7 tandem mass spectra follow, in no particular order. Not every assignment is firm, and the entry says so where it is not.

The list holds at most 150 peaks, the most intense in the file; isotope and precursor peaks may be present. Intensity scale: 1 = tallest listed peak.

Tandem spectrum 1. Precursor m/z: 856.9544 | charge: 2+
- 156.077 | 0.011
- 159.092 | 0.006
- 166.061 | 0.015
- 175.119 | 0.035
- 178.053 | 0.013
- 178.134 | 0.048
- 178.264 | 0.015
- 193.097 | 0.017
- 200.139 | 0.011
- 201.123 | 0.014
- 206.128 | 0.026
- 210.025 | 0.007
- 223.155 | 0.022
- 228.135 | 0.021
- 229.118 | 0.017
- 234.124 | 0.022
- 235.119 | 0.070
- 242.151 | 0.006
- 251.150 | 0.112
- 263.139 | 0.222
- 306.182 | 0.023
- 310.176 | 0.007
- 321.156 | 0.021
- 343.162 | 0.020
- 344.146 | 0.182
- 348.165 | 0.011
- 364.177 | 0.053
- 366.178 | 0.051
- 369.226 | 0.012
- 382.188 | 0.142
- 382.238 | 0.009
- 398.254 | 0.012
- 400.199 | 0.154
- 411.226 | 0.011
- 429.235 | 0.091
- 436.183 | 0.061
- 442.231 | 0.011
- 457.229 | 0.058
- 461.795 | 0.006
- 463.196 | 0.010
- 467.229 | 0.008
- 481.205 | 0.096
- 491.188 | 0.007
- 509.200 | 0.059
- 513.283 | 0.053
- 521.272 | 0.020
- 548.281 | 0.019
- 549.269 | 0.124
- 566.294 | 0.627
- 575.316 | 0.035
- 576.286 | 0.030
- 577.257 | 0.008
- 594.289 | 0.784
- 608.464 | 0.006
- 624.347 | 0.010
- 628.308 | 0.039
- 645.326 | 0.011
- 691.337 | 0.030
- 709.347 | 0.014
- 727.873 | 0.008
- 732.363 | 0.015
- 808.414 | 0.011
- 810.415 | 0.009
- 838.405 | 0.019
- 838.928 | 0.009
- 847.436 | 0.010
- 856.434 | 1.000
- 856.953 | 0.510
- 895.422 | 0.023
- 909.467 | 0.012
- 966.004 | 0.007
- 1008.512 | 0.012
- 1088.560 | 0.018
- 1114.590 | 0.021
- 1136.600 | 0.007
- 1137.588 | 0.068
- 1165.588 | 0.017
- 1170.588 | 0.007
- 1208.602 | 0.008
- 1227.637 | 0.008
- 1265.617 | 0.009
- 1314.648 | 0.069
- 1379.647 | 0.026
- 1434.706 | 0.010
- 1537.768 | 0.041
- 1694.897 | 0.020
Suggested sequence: LQRPEGVEIDATLDR picked at isotope +1
Conf.: low
Peak labels: {"175.119": "y1", "575.316": "y5", "1088.560": "y10", "1314.648": "y12", "242.151": "b2", "398.254": "b3", "624.347": "b5", "909.467": "b8", "1137.588": "b10", "1537.768": "b14", "847.436": "precursor-H2O^2+"}

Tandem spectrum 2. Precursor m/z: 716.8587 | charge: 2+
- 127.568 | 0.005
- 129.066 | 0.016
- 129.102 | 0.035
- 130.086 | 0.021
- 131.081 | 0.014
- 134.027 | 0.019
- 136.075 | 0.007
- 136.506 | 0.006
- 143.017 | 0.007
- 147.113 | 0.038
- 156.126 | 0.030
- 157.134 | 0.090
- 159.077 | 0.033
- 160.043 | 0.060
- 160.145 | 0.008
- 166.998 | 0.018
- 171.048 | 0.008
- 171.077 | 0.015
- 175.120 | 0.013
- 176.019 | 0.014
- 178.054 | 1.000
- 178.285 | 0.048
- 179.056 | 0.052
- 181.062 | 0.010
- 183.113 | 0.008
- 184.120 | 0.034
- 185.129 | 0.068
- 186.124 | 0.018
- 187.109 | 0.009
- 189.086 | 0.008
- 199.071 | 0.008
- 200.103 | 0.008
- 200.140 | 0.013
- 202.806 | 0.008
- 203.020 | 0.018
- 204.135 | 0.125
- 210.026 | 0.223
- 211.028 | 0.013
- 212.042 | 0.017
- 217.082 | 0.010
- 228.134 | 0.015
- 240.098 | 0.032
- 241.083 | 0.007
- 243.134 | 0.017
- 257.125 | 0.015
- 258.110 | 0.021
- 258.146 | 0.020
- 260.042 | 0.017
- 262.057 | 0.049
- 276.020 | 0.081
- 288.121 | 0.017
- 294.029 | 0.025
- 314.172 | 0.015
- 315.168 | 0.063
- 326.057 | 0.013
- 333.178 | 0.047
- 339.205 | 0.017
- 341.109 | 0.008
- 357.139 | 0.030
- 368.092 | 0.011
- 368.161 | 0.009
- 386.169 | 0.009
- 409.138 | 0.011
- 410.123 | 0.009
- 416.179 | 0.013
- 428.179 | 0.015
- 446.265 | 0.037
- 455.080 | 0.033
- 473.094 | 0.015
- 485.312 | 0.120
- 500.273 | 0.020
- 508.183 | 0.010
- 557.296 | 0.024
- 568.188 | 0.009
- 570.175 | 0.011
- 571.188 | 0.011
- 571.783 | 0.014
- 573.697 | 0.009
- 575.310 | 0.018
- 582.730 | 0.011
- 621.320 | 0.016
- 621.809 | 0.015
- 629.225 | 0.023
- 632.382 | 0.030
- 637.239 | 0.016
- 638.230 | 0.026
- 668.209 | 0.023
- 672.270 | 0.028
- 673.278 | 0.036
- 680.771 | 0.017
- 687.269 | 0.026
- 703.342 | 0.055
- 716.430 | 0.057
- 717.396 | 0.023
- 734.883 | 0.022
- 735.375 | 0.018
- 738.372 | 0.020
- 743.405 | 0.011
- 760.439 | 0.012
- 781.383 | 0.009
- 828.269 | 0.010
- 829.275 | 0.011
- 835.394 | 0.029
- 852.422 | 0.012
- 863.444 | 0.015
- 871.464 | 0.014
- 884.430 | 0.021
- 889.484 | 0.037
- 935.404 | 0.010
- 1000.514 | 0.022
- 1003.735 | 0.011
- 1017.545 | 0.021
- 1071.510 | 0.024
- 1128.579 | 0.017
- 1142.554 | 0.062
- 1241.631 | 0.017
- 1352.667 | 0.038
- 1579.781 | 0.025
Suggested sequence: SAEQQEQFPLQK
Conf.: fairly high
Peak labels: {"147.113": "y1", "485.312": "y4", "632.382": "y5", "760.439": "y6", "889.484": "y7", "1017.545": "y8", "159.077": "b2", "288.121": "b3", "416.179": "b4", "673.278": "b6", "129.102": "y1-H2O", "130.086": "y1-NH3", "258.146": "y2-NH3", "743.405": "y6-NH3", "871.464": "y7-H2O", "1000.514": "y8-NH3", "500.273": "y8-H2O^2+", "1128.579": "y9-NH3", "131.081": "a2"}

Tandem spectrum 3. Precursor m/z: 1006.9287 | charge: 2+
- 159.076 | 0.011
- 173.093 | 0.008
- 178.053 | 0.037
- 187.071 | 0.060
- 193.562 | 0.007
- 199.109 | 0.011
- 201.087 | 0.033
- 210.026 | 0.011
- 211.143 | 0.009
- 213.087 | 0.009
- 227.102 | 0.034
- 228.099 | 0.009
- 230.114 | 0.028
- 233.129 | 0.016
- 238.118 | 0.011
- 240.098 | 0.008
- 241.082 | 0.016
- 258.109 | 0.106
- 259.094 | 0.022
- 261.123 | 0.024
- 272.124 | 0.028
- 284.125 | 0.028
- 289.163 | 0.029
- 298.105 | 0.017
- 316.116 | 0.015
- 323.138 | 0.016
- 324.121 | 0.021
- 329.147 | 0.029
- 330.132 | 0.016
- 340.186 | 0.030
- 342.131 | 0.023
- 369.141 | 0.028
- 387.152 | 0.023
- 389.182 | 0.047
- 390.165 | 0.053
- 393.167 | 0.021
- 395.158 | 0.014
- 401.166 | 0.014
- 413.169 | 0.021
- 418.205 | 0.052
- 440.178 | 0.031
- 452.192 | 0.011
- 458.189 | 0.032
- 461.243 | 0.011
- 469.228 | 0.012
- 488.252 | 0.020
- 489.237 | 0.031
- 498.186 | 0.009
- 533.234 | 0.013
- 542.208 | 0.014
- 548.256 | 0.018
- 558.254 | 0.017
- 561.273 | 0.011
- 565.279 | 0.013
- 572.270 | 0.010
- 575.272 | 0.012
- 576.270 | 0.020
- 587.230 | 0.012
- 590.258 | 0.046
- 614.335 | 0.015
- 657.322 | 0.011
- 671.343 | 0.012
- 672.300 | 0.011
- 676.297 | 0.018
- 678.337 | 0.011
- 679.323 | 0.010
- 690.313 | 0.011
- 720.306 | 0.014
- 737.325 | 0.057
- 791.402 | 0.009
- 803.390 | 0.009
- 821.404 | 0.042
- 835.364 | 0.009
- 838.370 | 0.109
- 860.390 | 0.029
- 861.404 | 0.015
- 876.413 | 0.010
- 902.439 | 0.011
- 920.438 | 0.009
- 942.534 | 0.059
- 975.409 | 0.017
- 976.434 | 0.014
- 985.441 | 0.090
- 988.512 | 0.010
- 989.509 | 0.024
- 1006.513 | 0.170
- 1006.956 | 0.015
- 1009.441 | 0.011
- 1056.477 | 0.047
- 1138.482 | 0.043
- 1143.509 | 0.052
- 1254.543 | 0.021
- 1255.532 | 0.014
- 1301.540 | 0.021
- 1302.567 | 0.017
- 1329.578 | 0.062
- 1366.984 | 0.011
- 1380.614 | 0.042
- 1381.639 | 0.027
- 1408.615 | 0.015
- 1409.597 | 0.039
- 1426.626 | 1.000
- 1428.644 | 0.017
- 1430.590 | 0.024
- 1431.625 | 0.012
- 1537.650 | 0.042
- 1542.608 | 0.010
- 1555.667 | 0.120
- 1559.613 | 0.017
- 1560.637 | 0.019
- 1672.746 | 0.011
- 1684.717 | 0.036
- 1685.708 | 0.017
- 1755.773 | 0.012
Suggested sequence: GEAAEEPGT[Formyl]SAFTFGDENR
Conf.: fairly high
Peak labels: {"289.163": "y2", "418.205": "y3", "533.234": "y4", "590.258": "y5", "737.325": "y6", "838.370": "y7", "985.441": "y8", "1056.477": "y9", "1143.509": "y10", "1329.578": "y12", "1426.626": "y13", "1555.667": "y14", "1684.717": "y15", "187.071": "b2", "258.109": "b3", "329.147": "b4", "458.189": "b5", "587.230": "b6", "1254.543": "y11-H2O", "1255.532": "y11-NH3", "1408.615": "y13-H2O", "1409.597": "y13-NH3", "1537.650": "y14-H2O", "240.098": "b3-H2O", "440.178": "b5-H2O", "159.076": "a2", "230.114": "a3", "173.093": "EA-CO internal", "199.109": "EP-CO internal", "201.087": "EA internal", "227.102": "EP internal", "241.082": "EE-H2O internal", "259.094": "EE internal", "272.124": "EAA internal", "284.125": "EPG internal", "330.132": "AEE internal", "401.166": "EAAE internal", "413.169": "EEPG internal", "1685.708": "y15 isotope"}

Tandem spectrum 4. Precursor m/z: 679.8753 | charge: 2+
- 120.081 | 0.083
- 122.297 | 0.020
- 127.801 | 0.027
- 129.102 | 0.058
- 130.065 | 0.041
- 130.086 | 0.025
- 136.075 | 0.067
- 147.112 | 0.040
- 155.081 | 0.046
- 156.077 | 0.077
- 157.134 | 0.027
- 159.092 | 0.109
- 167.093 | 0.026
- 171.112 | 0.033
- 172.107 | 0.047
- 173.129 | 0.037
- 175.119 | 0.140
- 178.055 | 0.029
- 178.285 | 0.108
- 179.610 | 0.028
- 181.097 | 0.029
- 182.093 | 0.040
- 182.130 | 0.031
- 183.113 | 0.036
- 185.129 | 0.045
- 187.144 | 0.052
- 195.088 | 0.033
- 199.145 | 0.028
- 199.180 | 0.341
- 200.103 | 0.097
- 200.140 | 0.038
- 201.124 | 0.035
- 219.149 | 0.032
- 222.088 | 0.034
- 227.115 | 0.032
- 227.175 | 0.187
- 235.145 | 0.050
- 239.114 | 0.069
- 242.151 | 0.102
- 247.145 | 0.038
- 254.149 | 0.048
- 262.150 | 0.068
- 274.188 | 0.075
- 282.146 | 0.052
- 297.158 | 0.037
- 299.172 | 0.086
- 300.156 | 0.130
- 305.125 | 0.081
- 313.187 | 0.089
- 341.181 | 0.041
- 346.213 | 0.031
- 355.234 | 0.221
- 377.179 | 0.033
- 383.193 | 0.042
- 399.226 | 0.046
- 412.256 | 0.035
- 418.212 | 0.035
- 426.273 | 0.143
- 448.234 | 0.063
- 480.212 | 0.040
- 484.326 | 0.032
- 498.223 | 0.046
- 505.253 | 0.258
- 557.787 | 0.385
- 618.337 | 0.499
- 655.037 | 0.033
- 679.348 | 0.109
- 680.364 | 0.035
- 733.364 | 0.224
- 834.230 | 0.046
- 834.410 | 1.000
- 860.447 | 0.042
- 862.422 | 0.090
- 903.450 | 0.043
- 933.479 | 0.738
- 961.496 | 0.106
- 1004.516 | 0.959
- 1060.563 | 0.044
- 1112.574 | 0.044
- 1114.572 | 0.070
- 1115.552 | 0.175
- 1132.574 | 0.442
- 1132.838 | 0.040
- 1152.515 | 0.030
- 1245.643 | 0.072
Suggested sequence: LLQAVTDLGWSR
Conf.: high
Peak labels: {"175.119": "y1", "262.150": "y2", "448.234": "y3", "505.253": "y4", "618.337": "y5", "733.364": "y6", "834.410": "y7", "933.479": "y8", "1004.516": "y9", "1132.574": "y10", "227.175": "b2", "355.234": "b3", "426.273": "b4", "1114.572": "y10-H2O", "1115.552": "y10-NH3", "557.787": "y10-H2O^2+", "199.180": "a2", "171.112": "AV internal", "172.107": "QA-CO internal", "173.129": "VT-CO internal", "183.113": "VT-H2O internal", "200.103": "QA internal", "201.124": "VT internal", "242.151": "LQ internal", "299.172": "QAV internal", "313.187": "LQA internal", "412.256": "LQAV internal", "159.092": "immonium W"}

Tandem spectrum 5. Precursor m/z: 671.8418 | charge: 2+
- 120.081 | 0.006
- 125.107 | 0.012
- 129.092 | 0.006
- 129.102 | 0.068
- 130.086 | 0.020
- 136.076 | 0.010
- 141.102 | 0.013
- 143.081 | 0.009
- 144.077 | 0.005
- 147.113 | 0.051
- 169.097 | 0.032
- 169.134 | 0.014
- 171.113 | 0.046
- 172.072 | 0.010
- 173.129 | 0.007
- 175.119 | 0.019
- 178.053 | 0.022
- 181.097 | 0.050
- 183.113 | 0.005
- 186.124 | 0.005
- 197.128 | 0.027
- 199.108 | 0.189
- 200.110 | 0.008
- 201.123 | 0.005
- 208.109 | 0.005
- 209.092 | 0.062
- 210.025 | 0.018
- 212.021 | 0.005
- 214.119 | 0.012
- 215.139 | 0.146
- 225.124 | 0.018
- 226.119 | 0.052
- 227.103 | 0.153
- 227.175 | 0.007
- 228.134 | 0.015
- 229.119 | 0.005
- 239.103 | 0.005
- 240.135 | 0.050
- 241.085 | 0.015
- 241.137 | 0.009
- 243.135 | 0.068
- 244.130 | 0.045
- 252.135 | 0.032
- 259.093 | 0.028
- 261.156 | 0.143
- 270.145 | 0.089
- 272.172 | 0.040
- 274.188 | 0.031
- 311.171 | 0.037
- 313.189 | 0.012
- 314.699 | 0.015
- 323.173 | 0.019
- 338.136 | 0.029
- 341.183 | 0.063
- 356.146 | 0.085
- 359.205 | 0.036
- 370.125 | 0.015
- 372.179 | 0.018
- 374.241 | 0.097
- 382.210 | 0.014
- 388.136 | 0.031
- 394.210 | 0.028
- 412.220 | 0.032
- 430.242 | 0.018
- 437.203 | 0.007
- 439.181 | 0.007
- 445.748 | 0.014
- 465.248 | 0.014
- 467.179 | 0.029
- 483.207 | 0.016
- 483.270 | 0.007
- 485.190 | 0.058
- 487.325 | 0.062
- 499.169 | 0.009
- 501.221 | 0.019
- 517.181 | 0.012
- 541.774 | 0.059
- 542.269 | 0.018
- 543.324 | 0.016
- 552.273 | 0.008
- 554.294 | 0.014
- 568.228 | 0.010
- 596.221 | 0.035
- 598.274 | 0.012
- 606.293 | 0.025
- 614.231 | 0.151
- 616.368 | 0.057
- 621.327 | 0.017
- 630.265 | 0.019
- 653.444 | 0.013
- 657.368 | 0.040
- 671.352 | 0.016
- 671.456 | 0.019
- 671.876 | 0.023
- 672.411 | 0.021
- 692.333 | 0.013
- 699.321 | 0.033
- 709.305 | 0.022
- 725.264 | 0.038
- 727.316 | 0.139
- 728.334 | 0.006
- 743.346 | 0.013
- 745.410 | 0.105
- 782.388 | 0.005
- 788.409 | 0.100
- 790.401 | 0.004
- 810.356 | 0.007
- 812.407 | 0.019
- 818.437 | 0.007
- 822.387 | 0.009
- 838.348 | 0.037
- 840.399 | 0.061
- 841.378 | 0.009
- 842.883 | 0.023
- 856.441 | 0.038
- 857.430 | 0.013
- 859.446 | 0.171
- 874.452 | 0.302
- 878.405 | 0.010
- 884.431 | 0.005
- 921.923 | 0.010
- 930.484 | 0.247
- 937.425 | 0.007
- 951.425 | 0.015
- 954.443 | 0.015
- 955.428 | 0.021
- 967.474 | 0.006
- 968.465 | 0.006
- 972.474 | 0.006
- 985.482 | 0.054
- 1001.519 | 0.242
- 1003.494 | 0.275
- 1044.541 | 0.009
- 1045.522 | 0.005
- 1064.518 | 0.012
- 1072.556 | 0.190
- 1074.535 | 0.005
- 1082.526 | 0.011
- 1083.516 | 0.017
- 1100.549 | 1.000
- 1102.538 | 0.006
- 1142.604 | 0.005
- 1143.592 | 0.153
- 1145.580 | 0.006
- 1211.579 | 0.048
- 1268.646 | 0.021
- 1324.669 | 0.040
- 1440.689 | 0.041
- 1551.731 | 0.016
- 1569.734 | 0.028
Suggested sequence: LT[Formyl]PEEEEILNK
Conf.: fairly high
Peak labels: {"147.113": "y1", "261.156": "y2", "374.241": "y3", "487.325": "y4", "616.368": "y5", "745.410": "y6", "874.452": "y7", "1003.494": "y8", "1100.549": "y9", "243.135": "b2", "598.274": "b5", "727.316": "b6", "1082.526": "b9", "129.102": "y1-H2O", "130.086": "y1-NH3", "244.130": "y2-NH3", "856.441": "y7-H2O", "857.430": "y7-NH3", "985.482": "y8-H2O", "1083.516": "y9-NH3", "541.774": "y9-H2O^2+", "542.269": "y9-NH3^2+", "1211.579": "y10-H2O", "606.293": "y10-H2O^2+", "225.124": "b2-H2O", "709.305": "b6-H2O", "838.348": "b7-H2O", "951.425": "b8-H2O", "1064.518": "b9-H2O", "215.139": "a2", "699.321": "a6", "199.108": "T[Formyl]P-CO internal", "209.092": "T[Formyl]P-H2O internal", "227.103": "T[Formyl]P internal", "227.175": "IL internal", "228.134": "LN internal", "259.093": "EE internal", "338.136": "T[Formyl]PE-H2O internal", "356.146": "T[Formyl]PE internal", "370.125": "EEE-H2O internal", "372.179": "EEI internal", "388.136": "EEE internal", "485.190": "T[Formyl]PEE internal", "501.221": "EEEI internal", "517.181": "EEEE internal", "614.231": "PEEEE internal", "200.110": "T[Formyl]P-CO internal isotope"}

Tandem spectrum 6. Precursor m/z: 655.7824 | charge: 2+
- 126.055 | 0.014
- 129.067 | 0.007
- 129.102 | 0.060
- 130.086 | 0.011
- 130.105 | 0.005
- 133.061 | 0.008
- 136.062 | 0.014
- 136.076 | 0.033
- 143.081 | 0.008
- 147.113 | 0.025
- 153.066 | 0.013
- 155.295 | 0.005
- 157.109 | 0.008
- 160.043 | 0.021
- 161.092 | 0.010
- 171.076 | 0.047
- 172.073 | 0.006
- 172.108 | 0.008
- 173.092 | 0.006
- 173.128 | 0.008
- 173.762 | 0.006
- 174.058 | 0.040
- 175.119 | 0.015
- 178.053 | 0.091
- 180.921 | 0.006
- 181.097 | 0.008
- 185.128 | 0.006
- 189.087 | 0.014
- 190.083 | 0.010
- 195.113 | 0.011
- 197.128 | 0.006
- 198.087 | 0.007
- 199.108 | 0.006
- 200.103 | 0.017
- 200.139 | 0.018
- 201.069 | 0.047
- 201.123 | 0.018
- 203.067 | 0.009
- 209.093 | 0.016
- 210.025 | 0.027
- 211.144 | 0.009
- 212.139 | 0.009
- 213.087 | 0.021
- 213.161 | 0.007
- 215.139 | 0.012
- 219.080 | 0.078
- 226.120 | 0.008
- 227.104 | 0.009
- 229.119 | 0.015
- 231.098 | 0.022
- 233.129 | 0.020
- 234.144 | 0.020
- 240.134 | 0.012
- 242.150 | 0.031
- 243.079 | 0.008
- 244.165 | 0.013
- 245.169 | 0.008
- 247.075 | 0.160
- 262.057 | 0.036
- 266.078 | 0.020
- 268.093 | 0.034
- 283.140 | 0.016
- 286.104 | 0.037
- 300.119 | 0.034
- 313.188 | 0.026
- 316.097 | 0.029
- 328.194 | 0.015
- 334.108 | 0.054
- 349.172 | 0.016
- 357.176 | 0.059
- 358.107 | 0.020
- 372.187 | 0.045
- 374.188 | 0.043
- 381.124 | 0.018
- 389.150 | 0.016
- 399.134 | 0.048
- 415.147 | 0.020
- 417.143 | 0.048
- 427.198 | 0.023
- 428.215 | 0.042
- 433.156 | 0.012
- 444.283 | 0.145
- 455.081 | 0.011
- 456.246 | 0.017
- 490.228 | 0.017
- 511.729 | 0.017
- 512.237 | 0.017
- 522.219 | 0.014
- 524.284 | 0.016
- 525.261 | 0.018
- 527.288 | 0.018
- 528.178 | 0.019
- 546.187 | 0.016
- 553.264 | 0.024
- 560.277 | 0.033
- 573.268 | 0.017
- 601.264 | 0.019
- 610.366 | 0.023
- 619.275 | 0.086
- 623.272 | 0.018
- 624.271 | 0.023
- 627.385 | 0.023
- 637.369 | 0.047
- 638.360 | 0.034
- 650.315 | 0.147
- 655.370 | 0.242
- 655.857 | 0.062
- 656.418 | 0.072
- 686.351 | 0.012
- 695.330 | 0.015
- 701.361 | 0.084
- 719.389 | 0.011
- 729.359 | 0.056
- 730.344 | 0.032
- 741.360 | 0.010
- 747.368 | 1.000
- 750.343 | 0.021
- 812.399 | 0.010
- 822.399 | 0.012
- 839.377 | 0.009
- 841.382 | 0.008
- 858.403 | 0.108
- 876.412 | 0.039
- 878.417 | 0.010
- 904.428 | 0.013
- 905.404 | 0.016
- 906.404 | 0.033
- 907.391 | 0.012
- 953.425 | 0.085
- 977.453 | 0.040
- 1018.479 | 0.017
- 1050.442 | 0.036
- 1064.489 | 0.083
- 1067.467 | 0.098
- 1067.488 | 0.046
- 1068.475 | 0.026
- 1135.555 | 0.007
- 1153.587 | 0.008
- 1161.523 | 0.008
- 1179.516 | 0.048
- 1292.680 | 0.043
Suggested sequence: MDSTEPPYS[Formyl]QK
Conf.: fairly high
Peak labels: {"147.113": "y1", "553.264": "y4", "650.315": "y5", "747.368": "y6", "374.188": "y6^2+", "876.412": "y7", "977.453": "y8", "1064.489": "y9", "1179.516": "y10", "247.075": "b2", "334.108": "b3", "129.102": "y1-H2O", "130.086": "y1-NH3", "372.187": "y3-H2O", "729.359": "y6-H2O", "730.344": "y6-NH3", "858.403": "y7-H2O", "316.097": "b3-H2O", "417.143": "b4-H2O", "546.187": "b5-H2O", "219.080": "a2", "161.092": "ST-CO internal", "171.076": "ST-H2O internal", "189.087": "ST internal", "195.113": "PP internal", "199.108": "EP-CO internal", "203.067": "DS internal", "209.093": "EP-H2O internal", "213.087": "TE-H2O internal", "227.104": "EP internal", "231.098": "TE internal", "433.156": "DSTE internal", "601.264": "PPYS[Formyl]Q internal", "136.076": "immonium Y", "130.105": "y1-H2O isotope"}

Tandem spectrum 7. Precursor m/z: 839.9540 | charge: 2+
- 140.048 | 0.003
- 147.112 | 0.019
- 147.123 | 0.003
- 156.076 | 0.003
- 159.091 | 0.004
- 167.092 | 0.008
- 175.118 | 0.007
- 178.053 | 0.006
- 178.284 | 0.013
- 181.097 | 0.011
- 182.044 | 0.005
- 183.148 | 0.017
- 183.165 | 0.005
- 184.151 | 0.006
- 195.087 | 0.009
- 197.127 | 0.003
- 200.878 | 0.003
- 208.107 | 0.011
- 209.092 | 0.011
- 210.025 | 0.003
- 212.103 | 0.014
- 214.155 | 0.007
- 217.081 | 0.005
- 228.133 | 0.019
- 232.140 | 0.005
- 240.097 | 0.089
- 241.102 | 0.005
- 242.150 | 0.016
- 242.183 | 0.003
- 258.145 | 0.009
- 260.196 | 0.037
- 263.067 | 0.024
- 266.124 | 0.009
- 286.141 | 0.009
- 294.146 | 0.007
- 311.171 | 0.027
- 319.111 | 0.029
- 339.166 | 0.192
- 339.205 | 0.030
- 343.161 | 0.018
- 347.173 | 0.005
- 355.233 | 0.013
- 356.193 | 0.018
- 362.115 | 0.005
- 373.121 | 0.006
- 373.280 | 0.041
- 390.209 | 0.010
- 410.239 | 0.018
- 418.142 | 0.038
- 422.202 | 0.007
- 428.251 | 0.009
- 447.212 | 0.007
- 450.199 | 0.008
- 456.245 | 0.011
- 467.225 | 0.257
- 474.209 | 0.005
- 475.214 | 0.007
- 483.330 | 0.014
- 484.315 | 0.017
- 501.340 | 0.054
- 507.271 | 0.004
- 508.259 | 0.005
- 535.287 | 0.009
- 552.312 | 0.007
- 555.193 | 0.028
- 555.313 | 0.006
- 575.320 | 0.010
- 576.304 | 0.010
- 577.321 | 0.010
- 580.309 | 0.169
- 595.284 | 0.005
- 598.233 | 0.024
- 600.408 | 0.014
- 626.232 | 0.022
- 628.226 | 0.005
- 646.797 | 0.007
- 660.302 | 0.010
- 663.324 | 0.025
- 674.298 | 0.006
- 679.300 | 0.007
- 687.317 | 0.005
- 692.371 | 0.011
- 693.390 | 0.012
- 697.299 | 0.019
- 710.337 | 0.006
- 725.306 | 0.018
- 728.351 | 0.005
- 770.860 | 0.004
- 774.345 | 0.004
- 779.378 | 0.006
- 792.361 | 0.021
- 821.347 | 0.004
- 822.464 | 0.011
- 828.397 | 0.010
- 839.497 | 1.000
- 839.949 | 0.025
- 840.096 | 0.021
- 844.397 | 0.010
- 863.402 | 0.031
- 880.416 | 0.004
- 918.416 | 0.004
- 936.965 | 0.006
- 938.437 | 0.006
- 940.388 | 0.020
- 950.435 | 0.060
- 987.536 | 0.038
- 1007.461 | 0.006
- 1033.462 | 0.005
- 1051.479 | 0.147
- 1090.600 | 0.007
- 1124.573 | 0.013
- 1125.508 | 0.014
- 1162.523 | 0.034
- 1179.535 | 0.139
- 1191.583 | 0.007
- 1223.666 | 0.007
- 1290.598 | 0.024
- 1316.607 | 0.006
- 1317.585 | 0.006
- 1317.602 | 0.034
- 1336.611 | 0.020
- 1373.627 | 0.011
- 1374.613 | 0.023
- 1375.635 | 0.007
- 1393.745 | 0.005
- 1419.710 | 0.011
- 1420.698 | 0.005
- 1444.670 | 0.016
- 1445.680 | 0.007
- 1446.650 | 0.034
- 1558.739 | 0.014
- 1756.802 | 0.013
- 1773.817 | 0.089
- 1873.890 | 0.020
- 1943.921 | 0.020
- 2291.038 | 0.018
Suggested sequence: [Carbamidomethyl]-VEGIVHPTTAEIDLK
Conf.: very low
Peak labels: {"147.112": "y1", "260.196": "y2", "987.536": "y9", "1223.666": "y11", "286.141": "b2", "343.161": "b3", "456.245": "b4", "555.313": "b5", "692.371": "b6", "1419.710": "b13", "258.145": "a2", "428.251": "a4", "839.949": "precursor^2+"}

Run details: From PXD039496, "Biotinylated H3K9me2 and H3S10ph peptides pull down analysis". The analysed material came from Mus musculus. Mouse spermatogonial stem cells were differentiated in vitro for 48 h by co-culture with testicular somatic cells, and lysates were used for pull-down with biotinylated histone H3 peptides. Unmodified H3, H3K9me2 and H3S10ph peptide baits (three replicates each) were compared to identify modification-specific binding proteins. For digestion, trypsin was used. Measured on Orbitrap Fusion Lumos. The software merged each recognised isotope cluster into one peak at charge 1.